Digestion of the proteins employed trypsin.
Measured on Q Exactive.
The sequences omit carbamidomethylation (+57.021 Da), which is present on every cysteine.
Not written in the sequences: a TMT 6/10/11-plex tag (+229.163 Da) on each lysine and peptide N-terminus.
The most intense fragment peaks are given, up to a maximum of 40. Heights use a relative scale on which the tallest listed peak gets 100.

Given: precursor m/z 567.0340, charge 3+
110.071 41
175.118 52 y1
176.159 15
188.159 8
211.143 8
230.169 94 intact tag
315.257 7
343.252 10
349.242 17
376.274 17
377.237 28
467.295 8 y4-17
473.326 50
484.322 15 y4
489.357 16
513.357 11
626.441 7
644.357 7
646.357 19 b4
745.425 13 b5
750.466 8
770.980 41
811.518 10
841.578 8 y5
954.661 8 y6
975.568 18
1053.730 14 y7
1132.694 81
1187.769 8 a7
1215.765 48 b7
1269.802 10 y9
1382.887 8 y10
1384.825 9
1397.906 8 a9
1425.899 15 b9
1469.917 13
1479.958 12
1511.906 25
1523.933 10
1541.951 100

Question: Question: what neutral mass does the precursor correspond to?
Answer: 1698.080 Da, obtained as 3 × (m/z − 1.00728).

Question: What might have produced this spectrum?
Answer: SLSEVIKPLVR
Estimated confidence: confident, 99%

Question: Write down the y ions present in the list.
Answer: y1, y4, y5, y6, y7, y9 and y10.

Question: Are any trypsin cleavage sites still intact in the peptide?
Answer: None were missed.

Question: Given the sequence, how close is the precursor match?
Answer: Computed m/z 567.0343, giving -0.5 ppm error.